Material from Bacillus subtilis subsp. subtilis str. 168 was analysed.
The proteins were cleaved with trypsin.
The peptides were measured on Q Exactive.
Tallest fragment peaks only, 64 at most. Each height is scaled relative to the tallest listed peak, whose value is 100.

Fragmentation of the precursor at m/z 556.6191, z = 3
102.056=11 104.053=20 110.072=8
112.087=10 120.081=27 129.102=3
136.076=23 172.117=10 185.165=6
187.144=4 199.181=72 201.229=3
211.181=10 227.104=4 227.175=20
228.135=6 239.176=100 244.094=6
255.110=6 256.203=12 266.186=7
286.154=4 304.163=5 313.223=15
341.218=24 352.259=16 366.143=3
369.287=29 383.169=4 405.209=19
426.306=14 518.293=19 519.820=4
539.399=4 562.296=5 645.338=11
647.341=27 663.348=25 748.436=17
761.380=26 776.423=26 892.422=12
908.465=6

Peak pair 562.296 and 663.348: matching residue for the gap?
Peak-to-peak difference 101.052; matches threonine (T), residue mass 101.048.

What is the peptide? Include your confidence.
REIYTLMNELTER (prob. 99%)

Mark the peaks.
y2 (304.163); y3 (405.209); y4 (518.293); y5 (647.341); y6 (761.380); y7 (892.422); b2 (286.154); b4 (562.296); b5 (663.348); b6 (776.423); b5-H2O (645.338); a6 (748.436); immonium E (102.056); immonium M (104.053); immonium R-NH3 (112.087); immonium Y (136.076)

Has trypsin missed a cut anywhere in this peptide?
Missed cleavage count: 1; located after R1.

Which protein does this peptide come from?
Ribose import ATP-binding protein RbsA (rbsA, P36947), residues 430 to 442.